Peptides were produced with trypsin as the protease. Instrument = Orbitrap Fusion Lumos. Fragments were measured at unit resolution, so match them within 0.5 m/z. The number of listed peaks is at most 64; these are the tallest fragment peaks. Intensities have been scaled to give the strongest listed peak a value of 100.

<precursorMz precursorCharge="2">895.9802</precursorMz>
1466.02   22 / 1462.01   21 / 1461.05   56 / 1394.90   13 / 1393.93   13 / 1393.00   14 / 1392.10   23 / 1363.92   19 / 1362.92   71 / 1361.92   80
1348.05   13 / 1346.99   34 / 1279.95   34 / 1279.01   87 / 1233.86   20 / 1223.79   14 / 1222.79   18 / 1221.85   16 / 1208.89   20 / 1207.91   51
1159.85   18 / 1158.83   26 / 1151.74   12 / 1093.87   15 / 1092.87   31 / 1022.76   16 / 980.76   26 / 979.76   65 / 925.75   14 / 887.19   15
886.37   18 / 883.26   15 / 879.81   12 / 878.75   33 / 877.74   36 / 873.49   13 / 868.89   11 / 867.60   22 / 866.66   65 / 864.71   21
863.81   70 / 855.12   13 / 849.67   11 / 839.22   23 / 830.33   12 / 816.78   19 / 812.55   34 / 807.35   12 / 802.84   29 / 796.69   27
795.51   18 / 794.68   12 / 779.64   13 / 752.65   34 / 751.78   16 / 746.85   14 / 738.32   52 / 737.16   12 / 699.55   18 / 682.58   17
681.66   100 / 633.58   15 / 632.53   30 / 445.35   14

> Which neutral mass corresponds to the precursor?
Result 1789.946 Da; calc: (m/z − 1.00728) × 2.

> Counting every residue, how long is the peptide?
Residues: 17.

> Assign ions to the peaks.
445.35 is y4, 752.65 is y7, 866.66 is y8, 979.76 is y9, 1092.87 is y10, 1207.91 is y11, 1279.01 is y12, 1392.10 is y13, 699.55 is b7, 812.55 is b8, 925.75 is b9, 1233.86 is b12, 1346.99 is b13, 1461.05 is b14, 849.67 is y8-NH3, 794.68 is b8-H2O, 1022.76 is b10-NH3, 867.60 is y8 isotope, 980.76 is y9 isotope, 1093.87 is y10 isotope, 1208.89 is y11 isotope, 1279.95 is y12 isotope, 1348.05 is b13 isotope, 1393.00 is y13 isotope, 1462.01 is b14 isotope

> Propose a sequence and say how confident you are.
AAQEIADIINGHINPSK
Reliability: strong

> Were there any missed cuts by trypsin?
None present.

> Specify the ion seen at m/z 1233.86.
m/z 1233.86 = b12; the first 12 residues (AAQEIADIINGH), charge 1+.

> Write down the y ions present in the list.
y4, y7, y8, y9, y10, y11, y12 and y13.

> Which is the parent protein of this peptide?
Uncharacterized protein (SELMODRAFT_428388, D8T2M9), residues 260 to 276.